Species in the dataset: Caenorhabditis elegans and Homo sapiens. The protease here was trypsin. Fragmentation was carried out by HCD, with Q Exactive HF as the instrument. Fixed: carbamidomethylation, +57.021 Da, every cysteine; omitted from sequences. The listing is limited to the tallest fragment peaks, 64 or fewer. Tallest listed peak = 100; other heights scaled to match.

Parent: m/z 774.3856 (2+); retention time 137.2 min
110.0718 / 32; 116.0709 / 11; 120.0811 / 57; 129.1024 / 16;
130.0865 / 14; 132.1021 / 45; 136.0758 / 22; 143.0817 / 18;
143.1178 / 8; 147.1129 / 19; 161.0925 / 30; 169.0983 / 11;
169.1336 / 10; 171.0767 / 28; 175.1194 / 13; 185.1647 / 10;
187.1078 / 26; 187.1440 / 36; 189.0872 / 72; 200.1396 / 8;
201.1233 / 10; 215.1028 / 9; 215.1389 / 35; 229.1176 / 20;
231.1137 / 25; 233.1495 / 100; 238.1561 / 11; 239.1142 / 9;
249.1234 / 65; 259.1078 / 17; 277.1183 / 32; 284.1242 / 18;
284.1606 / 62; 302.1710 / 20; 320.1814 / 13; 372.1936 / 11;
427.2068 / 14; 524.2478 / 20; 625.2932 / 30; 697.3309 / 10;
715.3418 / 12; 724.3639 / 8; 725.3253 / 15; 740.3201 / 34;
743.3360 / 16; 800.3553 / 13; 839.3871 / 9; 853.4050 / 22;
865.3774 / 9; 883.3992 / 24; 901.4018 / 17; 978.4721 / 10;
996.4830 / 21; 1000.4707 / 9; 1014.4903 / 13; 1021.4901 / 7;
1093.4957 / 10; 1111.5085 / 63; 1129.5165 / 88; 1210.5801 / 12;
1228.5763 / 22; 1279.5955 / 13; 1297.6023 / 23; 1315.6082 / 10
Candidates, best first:
- EFLDTHGTLDVSTI [99%]
PTMs: none
Molecular formula: C68H106N16O25
Monoisotopic mass: 1546.7515 Da
Error: +3.3 ppm
Share of listed intensity explained: 66%
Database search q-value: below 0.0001
From protein: Ras-associating domain-containing protein (lin-33, Q9TYQ5)
Position in protein: 230-243
Organism: Caenorhabditis elegans
Neutral mass: 1546.757 Da
Stretches of unproven order: E1-F2, L3-H6
Annotation: 132.1021 is y(1) | 233.1495 is y(2) | 320.1814 is y(3) | 277.1183 is b(2) | 743.3360 is b(6) | 800.3553 is b(7) | 901.4018 is b(8) | 1014.4903 is b(9) | 1129.5165 is b(10) | 1228.5763 is b(11) | 1315.6082 is b(12) | 215.1389 is y(2)-H2O | 302.1710 is y(3)-H2O | 259.1078 is b(2)-H2O | 372.1936 is b(3)-H2O | 725.3253 is b(6)-H2O | 883.3992 is b(8)-H2O | 996.4830 is b(9)-H2O | 1111.5085 is b(10)-H2O | 1210.5801 is b(11)-H2O | 1297.6023 is b(12)-H2O | 249.1234 is a(2) | 715.3418 is a(6) | 161.0925 is ST-CO internal | 169.0983 is VS-H2O internal | 171.0767 is ST-H2O internal | 187.1078 is VS internal | 189.0872 is ST internal | 201.1233 is LD-CO internal | 215.1028 is DV internal | 229.1176 is LD internal | 239.1142 is TH internal | 110.0718 is immonium H | 120.0811 is immonium F